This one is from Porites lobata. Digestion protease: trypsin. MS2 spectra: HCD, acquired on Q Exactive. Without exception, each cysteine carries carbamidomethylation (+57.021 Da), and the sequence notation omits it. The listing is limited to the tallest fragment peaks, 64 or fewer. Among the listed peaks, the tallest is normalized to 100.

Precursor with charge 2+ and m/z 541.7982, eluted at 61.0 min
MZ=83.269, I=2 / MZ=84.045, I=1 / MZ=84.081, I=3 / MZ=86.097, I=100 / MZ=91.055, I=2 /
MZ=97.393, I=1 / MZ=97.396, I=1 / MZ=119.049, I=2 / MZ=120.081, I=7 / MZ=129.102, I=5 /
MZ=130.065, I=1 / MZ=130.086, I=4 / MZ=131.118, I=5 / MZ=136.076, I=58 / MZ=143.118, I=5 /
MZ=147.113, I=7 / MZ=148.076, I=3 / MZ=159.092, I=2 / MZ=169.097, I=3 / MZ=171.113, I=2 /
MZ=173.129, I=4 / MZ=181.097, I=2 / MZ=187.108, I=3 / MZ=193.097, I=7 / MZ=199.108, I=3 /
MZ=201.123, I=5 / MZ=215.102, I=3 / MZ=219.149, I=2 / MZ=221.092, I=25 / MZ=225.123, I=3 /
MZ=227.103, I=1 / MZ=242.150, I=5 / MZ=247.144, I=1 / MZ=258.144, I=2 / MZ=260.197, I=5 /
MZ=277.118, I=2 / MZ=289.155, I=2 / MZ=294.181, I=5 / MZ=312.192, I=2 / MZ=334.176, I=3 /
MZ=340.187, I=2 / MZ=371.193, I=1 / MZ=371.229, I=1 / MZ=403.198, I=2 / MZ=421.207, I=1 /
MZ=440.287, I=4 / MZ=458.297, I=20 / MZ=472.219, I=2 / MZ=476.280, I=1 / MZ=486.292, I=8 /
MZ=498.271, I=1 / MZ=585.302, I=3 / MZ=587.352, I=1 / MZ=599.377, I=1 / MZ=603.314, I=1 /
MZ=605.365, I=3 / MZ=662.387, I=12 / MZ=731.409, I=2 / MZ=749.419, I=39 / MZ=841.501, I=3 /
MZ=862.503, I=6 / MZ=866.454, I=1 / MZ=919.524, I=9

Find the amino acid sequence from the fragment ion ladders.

The neutral mass is 1081.582 Da for the 2+ precursor at m/z 541.7982.

For the y series, read from the C-terminus and start from water plus a proton (19.018):
y1 147.113: +128.095 = K
y2 260.197: +113.084 = L/I
y4 458.297: +198.100 = a mass that would fit P + T
y5 605.365: +147.068 = F
y6 662.387: +57.022 = G
y7 749.419: +87.032 = S
y8 862.503: +113.084 = L/I
y9 919.524: +57.021 = G
Interval from the last y ion to the full peptide (MH+): 163.07 = Y

The b ladder begins at 1.007 (a proton) and is read from the N-terminus:
b2 221.092: +220.085 = a mass that would fit G + Y
b3 334.176: +113.084 = L/I
b4 421.207: +87.031 = S

These steps get as far as YGLSGF[198.100]LK, leaving the gaps open. Mass does not tell L from I, so L stands for either.

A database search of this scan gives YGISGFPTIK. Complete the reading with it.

PT weighs 198.100, for the gap of 198.100.
Total: 1081.581 Da calculated, 1081.582 Da from the precursor.

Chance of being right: 99%
Fragment assignments:
ion	m/z
y1	147.113
y2	260.197
y4	458.297
y5	605.365
y6	662.387
y7	749.419
y8	862.503
y9	919.524
b2	221.092
b3	334.176
b4	421.207
y1-H2O	129.102
y1-NH3	130.086
y4-H2O	440.287
y5-H2O	587.352
y5-H2O++	294.181
y7-H2O	731.409
b4-H2O	403.198
a2	193.097
internal GI-CO	143.118
internal GI	171.113
internal IS-CO	173.129
internal PT-H2O	181.097
internal PT	199.108
internal IS	201.123
internal GIS	258.144
internal PTI	312.192
K-NH3 immonium	84.081
L/I immonium	86.097
F immonium	120.081
Y immonium	136.076
Likely also present: LQELIPELK [z=2] - b2 242.150, b3 371.193, y4 486.292, y5 599.377, y7 841.501